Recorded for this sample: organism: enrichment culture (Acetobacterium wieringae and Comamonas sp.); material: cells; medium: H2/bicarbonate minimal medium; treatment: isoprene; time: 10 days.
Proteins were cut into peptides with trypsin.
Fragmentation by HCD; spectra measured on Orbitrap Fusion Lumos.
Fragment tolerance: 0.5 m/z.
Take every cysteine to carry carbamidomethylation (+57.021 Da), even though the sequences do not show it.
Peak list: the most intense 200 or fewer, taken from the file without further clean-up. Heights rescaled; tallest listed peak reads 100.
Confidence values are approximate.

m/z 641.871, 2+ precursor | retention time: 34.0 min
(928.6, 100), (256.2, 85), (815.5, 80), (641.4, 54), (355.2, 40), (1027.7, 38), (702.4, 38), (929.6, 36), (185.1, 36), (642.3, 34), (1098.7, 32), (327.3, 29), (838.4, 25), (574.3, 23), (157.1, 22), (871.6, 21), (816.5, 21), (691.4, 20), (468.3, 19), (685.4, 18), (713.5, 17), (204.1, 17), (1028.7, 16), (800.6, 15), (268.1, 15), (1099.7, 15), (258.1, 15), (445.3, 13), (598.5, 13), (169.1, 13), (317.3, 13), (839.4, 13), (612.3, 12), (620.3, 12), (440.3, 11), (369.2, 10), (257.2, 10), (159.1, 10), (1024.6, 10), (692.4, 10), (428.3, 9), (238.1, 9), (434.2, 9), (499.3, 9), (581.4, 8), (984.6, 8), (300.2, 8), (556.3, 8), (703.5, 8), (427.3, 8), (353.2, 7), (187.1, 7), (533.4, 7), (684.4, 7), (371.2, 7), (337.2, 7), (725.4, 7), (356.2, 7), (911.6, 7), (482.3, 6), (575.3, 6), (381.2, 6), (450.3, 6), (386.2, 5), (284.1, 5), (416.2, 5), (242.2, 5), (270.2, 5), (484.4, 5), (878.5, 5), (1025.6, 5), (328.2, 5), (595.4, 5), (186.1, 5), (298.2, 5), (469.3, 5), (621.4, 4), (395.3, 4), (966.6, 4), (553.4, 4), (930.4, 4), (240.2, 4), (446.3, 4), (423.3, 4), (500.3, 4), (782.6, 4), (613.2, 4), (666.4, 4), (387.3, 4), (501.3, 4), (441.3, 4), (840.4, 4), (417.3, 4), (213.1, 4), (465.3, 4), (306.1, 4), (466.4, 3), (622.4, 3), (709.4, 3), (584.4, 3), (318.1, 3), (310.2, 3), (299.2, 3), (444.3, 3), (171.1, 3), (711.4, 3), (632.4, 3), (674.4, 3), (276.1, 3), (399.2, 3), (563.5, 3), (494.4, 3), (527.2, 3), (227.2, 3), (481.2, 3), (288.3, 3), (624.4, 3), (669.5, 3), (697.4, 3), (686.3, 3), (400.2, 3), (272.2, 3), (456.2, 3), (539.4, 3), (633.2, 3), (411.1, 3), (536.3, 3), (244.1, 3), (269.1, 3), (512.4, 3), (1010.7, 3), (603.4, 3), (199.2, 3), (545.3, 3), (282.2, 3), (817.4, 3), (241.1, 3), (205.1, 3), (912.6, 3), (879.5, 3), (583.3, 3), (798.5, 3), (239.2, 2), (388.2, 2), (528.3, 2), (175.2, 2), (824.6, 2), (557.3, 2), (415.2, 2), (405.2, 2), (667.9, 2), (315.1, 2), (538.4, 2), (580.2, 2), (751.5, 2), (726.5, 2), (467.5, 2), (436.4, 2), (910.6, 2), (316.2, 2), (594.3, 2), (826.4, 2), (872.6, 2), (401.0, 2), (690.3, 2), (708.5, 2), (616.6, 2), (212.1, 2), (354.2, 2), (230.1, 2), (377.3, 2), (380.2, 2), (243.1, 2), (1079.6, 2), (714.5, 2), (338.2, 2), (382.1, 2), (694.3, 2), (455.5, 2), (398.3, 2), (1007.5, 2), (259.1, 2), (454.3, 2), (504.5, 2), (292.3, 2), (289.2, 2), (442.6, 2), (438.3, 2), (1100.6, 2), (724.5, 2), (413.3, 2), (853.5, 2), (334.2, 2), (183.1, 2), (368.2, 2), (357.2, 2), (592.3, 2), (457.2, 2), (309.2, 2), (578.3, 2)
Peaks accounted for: 157.1 a2, 185.1 b2, 204.1 y2, 238.1 b3-H2O, 256.2 b3, 300.2 y3-NH3, 317.3 y3, 327.3 a4, 337.2 b4-H2O, 355.2 b4, 356.2 b4 M+1, 428.3 y4-NH3, 440.3 a5, 445.3 y4, 446.3 y4 M+1, 450.3 b5-H2O, 468.3 b5, 469.3 b5 M+1, 556.3 y5-H2O, 574.3 y5, 575.3 y5 M+1, 581.4 b6, 598.5 y11^2+, 684.4 y6-H2O, 685.4 y6-NH3, 686.3 y6-NH3 M+1, 691.4 b7-H2O, 702.4 y6, 703.5 y6 M+1, 709.4 b7, 815.5 y7, 816.5 y7 M+1, 838.4 b8, 839.4 b8 M+1, 910.6 y8-H2O, 911.6 y8-NH3, 912.6 y8-NH3 M+1, 928.6 y8, 929.6 y8 M+1, 966.6 b9, 1027.7 y9, 1028.7 y9 M+1, 1079.6 b10, 1098.7 y10, 1099.7 y10 M+1
Top hit: SPAVLLQEQLGK (99%)
PTMs: none
Share of listed intensity explained: 56%